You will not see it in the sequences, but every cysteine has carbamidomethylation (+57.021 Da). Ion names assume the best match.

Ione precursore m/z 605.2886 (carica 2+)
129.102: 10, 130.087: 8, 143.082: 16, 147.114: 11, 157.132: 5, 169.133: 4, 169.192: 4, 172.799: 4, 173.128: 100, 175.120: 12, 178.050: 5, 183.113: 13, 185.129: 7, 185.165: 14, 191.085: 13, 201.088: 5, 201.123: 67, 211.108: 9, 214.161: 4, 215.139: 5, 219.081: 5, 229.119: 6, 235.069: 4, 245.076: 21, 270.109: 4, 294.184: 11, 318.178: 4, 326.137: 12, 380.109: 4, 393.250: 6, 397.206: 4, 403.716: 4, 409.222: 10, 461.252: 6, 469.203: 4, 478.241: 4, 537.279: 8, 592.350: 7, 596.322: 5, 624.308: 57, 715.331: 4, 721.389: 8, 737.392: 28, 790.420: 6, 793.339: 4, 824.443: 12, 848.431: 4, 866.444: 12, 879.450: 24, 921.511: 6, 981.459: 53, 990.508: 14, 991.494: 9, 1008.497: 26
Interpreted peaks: 175.12 [y1 +R], 409.22 [y3 +SF], 537.28 [y4 +Q], 624.31 [y5 +S], 737.39 [y6 +L], 866.44 [y7 +E], 981.46 [y8 +D], 229.12 [b2 +EV], 848.43 [y7-H2O], 211.11 [b2-H2O], 326.14 [b3-H2O], 201.12 [a2]
Putative IDs:
  EVDELSQSFR (confident)
Modified residues: none
Molecular formula: C51H80N14O20
Calculated mass: 1208.5673 Da
Cleavages seen: 7 of 9
Observed mass: 1208.563 Da
Order not fixed by the main ion series: E1-V2, S8-F9
Likely also present: SLEGTEAQVFK (2+, m/z 604.81): 147.11 [y1], 294.18 [y2], 393.25 [y3], 592.35 [y5], 721.39 [y6], 1008.50 [y9]

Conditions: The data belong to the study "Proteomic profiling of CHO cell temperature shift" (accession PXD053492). Material from Cricetulus griseus was analysed. The sample: strain: CHO-K1 (monoclonal antibody producing); material: cells; medium: SFM-II; treatment: 37 °C (no shift). Enzymatic digestion was performed using trypsin. Acquisition: HCD on Orbitrap Eclipse.